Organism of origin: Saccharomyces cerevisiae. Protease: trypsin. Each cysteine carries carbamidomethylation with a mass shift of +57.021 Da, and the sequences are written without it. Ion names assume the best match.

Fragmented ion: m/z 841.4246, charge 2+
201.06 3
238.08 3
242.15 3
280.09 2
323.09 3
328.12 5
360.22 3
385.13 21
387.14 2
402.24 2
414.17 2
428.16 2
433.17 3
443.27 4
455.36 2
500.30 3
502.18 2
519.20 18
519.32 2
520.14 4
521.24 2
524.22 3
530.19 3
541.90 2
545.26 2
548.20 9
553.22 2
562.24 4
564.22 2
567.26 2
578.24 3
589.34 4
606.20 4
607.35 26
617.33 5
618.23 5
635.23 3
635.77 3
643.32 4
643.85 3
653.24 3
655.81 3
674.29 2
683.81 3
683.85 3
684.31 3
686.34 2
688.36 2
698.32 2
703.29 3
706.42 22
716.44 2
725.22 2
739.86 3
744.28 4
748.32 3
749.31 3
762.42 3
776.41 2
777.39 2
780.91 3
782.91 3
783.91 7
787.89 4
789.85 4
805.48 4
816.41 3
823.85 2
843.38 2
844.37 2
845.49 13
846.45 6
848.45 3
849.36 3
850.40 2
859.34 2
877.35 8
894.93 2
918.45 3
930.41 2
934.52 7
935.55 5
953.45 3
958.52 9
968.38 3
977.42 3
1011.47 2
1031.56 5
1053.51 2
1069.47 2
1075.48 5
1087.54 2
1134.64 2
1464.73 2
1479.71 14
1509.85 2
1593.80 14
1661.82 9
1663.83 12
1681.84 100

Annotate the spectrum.
607.35 (y(6)) | 706.42 (y(7) +V) | 805.48 (y(8) +V) | 934.52 (y(9) +E) | 1134.64 (y(11) +SI) | 783.91 (y(15)^2+) | 328.12 (b(3) +DPD) | 385.13 (b(4) +G) | 548.20 (b(5) +Y) | 635.23 (b(6) +S) | 748.32 (b(7) +I) | 877.35 (b(8) +E) | 1075.48 (b(10) +VV) | 683.81 (b(13)^2+ +PHG) | 1479.71 (b(14) +L) | 530.19 (b(5)-18) | 859.34 (b(8)-18) | 787.89 (b(15)-18^2+) | 849.36 (a(8)) | 1681.84 (precursor) | 684.31 (b(13)^2+ 13C)

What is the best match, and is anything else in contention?
* DPDGYSIEVVPHGLIA (confidence 99%)

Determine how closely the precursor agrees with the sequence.
We calculate m/z 841.4252, so the error is -0.7 ppm.

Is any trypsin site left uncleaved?
No missed sites.

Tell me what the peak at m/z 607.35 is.
The signal at m/z 607.35 is annotated y(6): the last 6 residues (PHGLIA), charge 1+.